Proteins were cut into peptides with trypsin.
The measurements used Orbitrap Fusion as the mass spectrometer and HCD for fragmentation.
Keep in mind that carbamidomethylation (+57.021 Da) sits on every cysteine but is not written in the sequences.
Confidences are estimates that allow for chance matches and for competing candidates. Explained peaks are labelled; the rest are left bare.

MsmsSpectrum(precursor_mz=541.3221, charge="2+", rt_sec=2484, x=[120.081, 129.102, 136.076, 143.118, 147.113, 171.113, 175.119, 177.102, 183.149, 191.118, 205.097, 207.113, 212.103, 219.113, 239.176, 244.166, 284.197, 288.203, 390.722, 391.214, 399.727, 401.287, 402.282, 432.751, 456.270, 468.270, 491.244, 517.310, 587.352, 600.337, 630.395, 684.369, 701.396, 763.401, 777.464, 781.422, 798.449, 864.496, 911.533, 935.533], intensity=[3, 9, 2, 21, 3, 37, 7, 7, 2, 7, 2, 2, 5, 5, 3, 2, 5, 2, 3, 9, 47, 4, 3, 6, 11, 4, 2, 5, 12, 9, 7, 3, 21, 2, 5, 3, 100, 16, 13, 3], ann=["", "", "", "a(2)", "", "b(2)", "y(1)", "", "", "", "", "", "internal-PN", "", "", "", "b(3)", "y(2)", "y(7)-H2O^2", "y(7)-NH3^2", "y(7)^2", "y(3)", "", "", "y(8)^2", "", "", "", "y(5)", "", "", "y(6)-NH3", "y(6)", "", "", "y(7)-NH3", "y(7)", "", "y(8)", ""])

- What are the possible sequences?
  AVLPNGEIIR (high)